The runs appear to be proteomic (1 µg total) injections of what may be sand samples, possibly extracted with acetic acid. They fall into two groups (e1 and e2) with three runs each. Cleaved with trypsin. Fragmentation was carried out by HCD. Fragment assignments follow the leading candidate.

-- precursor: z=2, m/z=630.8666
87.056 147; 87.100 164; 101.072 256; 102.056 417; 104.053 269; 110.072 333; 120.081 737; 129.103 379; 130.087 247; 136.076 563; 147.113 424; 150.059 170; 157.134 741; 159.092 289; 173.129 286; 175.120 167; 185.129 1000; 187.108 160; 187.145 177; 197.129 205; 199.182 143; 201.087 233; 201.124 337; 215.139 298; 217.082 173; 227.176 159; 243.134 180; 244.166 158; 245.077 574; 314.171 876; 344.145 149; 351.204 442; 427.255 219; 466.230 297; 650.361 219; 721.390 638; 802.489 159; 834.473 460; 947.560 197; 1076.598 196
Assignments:
immonium E	102.06
immonium F	120.08
y1-18	129.10
y1-17	130.09
y1	147.11
a2	157.13
b2	185.13
int. LL-28	199.18
int. AE	201.09
int. EL-28	215.14
int. LL	227.18
int. EL	243.13
b3	314.17
y3	351.20
b4	427.26
y4	466.23
y7	721.39
y8	834.47
y9	947.56
y10	1076.60
Peptide candidates: {"IAELLAAIDGFK": 0.99}
Modified residues: none | Elemental formula: C59H97N13O17 | Calculated mass: 1259.7125 Da | Precursor mass error: +4.8 ppm | Intensity explained: 63% | Bond coverage: 7 of 11 | Order not fixed by the main ion series: I1-A2, A6-I8, G10-F11